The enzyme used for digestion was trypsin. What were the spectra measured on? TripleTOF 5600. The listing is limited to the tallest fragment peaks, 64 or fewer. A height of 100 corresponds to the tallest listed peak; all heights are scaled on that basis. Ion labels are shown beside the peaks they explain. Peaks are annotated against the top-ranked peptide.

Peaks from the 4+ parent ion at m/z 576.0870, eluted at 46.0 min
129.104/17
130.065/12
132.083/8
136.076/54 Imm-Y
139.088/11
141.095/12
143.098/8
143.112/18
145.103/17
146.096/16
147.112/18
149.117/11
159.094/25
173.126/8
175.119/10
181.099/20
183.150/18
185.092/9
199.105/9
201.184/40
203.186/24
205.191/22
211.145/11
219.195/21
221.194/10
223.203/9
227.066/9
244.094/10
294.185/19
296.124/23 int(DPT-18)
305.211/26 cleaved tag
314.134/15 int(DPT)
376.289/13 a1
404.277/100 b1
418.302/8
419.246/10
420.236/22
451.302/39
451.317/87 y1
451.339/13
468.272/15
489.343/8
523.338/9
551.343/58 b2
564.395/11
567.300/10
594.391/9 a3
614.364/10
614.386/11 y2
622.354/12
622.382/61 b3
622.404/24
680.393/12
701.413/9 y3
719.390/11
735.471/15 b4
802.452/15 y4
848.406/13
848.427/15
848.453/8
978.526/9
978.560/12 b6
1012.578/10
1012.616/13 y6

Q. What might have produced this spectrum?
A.
1. (+304.21)-VFAIQDPTLPLTSYK(+304.21) - 99%

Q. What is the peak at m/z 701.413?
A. m/z 701.413 is identified as y3, representing the last 3 residues (SYK), charge 1+.